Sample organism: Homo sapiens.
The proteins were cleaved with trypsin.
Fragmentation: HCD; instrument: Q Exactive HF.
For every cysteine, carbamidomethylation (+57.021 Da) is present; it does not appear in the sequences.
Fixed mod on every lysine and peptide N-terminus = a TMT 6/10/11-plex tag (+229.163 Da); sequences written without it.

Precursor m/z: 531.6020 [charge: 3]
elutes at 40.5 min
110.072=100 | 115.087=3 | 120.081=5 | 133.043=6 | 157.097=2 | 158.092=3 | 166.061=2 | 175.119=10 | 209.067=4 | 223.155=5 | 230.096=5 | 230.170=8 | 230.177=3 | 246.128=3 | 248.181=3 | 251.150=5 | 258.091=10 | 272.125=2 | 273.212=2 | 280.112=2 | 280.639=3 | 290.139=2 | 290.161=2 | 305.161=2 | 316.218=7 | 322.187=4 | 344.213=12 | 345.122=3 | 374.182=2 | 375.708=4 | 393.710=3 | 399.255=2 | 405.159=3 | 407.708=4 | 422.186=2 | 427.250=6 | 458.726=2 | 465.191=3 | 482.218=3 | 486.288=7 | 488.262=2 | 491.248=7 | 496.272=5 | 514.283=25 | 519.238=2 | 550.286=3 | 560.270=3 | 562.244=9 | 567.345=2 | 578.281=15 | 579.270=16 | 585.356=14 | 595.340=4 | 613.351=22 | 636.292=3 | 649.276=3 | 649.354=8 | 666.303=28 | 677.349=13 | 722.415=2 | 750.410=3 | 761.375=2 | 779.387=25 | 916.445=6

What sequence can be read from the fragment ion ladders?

Precursor (3+) at m/z 531.6020: neutral mass 1591.784 Da.

y ladder as read from the C-terminus, with water plus a proton (19.018) as the base:
y1 175.119: +156.101 = R
y2 322.187: +147.068 = F
y3 482.218: +160.031 = C(+57.02)
y4 579.270: +97.052 = P
y5 666.303: +87.033 = S
y6 779.387: +113.084 = L/I
y7 916.445: +137.058 = H
Last y ion to whole peptide (MH+): 676.35 = a gap, left open

Series: b; read from: N-terminus; start: a proton (1.007):
b1 344.213: +343.206 = N with the terminal +229.16
b2 491.248: +147.035 = M(+15.99)
b3 578.281: +87.033 = S
b4 677.349: +99.068 = V

The peptide in the match is NM[Oxidation]SVHLSPCFR, at 1591.780 Da by calculation. These steps cannot tell L from I.

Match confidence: confident
Matched peaks: immonium H 110.07, immonium F 120.08, immonium C(cam) 133.04, y1-NH3+ 158.09, y1+ 175.12, int. HL-CO 223.16, int. PC-CO 230.10, cleaved tag 230.17, int. HL 251.15, int. PC 258.09, y4++ 290.14, y2-NH3+ 305.16, a1+ 316.22, y2+ 322.19, b1+ 344.21, int. SPC 345.12, int. PCF 405.16, b5++ 407.71, b2-CH4SO+ 427.25, y7++ 458.73, y3-NH3+ 465.19, y3+ 482.22, b2+ 491.25, b3-CH4SO+ 514.28, a3+ 550.29, b3-H2O+ 560.27, y4-NH3+ 562.24, b3+ 578.28, y4+ 579.27, b4-CH4SO+ 613.35, y5-NH3+ 649.28, a4+ 649.35, y5+ 666.30, b4+ 677.35, b5-CH4SO+ 750.41, y6-H2O+ 761.38, y6+ 779.39, y7+ 916.45